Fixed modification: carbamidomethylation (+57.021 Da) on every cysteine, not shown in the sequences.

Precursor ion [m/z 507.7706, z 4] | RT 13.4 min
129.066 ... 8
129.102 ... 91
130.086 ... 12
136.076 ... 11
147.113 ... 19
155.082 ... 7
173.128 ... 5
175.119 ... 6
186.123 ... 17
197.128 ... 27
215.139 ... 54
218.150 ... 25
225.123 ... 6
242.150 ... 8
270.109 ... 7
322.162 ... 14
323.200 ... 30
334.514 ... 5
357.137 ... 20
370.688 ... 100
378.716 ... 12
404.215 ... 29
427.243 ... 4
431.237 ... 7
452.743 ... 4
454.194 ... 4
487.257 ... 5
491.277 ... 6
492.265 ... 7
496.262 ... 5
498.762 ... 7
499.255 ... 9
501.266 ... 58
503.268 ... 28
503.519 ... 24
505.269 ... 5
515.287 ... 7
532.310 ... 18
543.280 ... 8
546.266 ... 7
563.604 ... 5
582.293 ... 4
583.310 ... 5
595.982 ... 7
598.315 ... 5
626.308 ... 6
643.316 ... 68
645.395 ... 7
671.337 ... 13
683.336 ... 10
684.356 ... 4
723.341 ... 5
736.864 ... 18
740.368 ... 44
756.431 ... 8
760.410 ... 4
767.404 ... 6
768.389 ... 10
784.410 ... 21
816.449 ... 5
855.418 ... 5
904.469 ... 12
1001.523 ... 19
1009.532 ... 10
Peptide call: EIGKKPGDTTPGSDLKGEAK 99%
PTMs: none; Precursor mass error: -0.1 ppm; Explained intensity: 61%; Bond coverage: 10 of 19; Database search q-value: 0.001; Measured neutral mass: 2027.053 Da; Order not shown by the fragments: E1-I2, G3-K5, P6-T10, G12-S13, G17-E18
What each peak is: y1-H2O (129.102), y10^2 (501.266), a2 (215.139), b15-NH3^2 (740.368), y6^2 (323.200), y4 (404.215), p-H2O^4 (503.268), y2 (218.150), p-NH3^4 (503.519), internal-PGSD (357.137), y10 (1001.523), y1 (147.113), y15^2 (736.864), y5 (532.310), b5^3 (186.123), y1-NH3 (130.086), y9 (904.469), b10-H2O (1009.532), b14-H2O^2 (683.336), y11-NH3^2 (543.280), y6 (645.395), y10-H2O^2 (492.265), internal-PGD (270.109), y18^3 (595.982), internal-PG (155.082), y5-NH3 (515.287), b13-NH3^2 (626.308), b2-H2O (225.123), y10^3 (334.514), internal-PGSDLK (598.315), b10-H2O^2 (505.269), y9^2 (452.743), y7 (760.410)

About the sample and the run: Proteins were digested with trypsin. Instrument: Q Exactive HF (fragmentation by HCD).